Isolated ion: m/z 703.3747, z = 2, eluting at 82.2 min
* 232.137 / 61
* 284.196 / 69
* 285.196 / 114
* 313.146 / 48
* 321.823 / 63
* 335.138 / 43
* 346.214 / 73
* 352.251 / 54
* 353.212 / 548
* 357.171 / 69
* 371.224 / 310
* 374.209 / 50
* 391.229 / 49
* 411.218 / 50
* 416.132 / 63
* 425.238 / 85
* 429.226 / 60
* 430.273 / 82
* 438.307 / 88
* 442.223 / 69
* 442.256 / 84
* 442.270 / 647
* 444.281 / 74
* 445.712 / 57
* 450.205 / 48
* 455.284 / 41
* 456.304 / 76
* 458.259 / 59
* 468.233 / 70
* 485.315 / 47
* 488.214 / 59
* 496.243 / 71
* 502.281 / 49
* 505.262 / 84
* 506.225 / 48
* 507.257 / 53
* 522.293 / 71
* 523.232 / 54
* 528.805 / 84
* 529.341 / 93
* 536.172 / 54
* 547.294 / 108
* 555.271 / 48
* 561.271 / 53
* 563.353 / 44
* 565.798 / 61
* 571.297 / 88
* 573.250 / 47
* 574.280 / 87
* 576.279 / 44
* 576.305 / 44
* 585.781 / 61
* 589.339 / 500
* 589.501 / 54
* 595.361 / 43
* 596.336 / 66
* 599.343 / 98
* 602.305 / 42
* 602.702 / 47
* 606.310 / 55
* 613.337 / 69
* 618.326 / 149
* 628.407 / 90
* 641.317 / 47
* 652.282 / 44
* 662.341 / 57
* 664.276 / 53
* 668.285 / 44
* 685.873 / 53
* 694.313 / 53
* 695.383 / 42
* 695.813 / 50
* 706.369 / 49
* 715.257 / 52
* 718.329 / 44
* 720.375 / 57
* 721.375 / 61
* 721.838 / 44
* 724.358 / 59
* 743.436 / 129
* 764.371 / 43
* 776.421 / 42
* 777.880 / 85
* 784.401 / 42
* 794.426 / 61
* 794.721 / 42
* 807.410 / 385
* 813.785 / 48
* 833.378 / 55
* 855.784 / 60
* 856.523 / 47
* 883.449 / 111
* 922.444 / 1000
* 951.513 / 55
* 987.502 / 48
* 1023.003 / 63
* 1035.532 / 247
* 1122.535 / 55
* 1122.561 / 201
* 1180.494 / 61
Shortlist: {"GILSLDSMFPIGR": "about even", "GILSIDSMFPIGR": "about even"}
Measured neutral mass: 1404.735 Da
Peak labels (top candidate): 232.137: y2, 284.196: b3, 353.212: b4-H2O, 371.224: b4, 442.270: y4, 589.339: y5, 599.343: b6, 618.326: y11^2+, 720.375: y6, 807.410: y7, 922.444: y8, 1035.532: y9, 1122.561: y10

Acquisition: Protein digestion was performed with trypsin.